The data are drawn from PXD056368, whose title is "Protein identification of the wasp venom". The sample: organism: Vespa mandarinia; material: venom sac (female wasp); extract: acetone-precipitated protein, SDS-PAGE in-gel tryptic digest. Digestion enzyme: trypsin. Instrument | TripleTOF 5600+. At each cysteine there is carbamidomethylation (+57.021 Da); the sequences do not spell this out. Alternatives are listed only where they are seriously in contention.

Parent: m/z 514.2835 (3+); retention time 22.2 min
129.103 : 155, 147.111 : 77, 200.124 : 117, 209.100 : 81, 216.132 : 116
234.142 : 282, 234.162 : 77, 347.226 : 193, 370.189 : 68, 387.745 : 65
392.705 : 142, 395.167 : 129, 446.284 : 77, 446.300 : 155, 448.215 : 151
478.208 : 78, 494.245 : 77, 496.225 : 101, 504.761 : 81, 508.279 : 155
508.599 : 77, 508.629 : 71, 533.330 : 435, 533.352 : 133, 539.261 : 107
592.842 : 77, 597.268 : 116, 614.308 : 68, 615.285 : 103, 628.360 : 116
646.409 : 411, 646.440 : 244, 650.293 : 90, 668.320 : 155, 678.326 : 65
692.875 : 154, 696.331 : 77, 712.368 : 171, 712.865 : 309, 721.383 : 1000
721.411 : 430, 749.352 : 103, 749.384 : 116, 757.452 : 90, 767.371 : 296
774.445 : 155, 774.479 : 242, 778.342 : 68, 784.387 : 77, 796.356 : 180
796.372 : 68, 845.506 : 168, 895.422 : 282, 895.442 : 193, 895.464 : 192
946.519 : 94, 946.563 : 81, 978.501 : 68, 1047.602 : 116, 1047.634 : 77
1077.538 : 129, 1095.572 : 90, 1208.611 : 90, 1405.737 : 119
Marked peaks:
147.111,y1 +K
234.142,y2 +S
347.226,y3 +I
446.300,y4 +V
533.330,y5 +S
646.409,y6 +L
774.479,y7 +Q
387.745,y7++
845.506,y8 +A
946.563,y9 +T
1047.602,y10 +T
592.842,y11++ +H
628.360,y12++ +A
692.875,y13++ +E
721.383,y14++ +G
494.245,b5
696.331,b7 +TT
767.371,b8 +A
895.422,b9 +Q
448.215,b9++
504.761,b10++ +L
216.132,y2-H2O
757.452,y7-NH3
712.368,y14-H2O++
712.865,y14-NH3++
678.326,b7-H2O
749.352,b8-H2O
1077.538,b11-H2O
539.261,b11-H2O++
129.103,a2
508.279,prec-H2O+++
508.599,prec-NH3+++
395.167,int(GEAH)
Peptide call: VGEAHTTAQLSVISK
ID confidence: 99%
Chemical formula: C66H113N19O23 | Monoisotopic mass: 1539.8257 Da | Matched intensity: 62% | Backbone bonds with an ion: 14 of 14 | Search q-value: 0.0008